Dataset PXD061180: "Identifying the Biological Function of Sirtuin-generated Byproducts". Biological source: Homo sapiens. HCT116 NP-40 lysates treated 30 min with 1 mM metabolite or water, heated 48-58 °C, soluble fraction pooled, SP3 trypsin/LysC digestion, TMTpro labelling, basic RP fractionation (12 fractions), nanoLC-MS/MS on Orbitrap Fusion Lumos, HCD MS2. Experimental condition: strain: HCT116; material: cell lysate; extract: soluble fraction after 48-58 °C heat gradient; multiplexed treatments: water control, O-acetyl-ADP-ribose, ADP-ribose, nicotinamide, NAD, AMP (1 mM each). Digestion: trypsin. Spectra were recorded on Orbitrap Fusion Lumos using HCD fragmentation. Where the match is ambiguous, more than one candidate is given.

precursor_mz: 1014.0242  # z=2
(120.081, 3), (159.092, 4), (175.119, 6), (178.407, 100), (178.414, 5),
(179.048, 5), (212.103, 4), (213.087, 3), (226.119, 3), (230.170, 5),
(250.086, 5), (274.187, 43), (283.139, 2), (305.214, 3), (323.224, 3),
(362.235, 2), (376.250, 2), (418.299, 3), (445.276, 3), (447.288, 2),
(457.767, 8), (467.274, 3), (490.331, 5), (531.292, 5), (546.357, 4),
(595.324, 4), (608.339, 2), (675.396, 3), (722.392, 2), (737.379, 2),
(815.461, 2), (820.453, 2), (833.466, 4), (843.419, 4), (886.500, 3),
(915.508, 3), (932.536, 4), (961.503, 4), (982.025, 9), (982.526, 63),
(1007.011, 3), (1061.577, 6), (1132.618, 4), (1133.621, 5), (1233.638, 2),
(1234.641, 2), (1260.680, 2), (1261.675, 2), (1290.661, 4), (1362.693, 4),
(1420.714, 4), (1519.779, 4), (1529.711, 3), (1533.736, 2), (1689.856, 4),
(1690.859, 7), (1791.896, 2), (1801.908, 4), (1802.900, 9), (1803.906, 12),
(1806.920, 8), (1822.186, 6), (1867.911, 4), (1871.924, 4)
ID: [+304.2071]-GM[+15.9949]VEFQEGVELVDVR, probability 0.90
Elemental formula: C82[13C]7H144N20[15N]2O29S
Calculated mass: 2026.0366 Da
Precursor error: -1.3 ppm
Share of listed intensity explained: 22%
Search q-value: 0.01
Taxon: Homo sapiens
Neutral mass: 2026.034 Da
Assignments: 175.12 y1+ +R, 274.19 y2+ +V, 886.50 y8+, 1290.66 y11+ +FQE, 362.24 b1+ +[+304.2071]-G, 608.34 b3+ +M[+15.9949]V, 737.38 b4+ +E, 820.45 b5-CH4SO+, 1233.64 b9-CH4SO+, 1362.69 b10-CH4SO+, 1689.86 b13-CH4SO+, 982.03 prec-CH4SO++, 120.08 Imm-F, 305.21 cleaved tag, 1234.64 b9-CH4SO+ iso1, 1690.86 b13-CH4SO+ iso1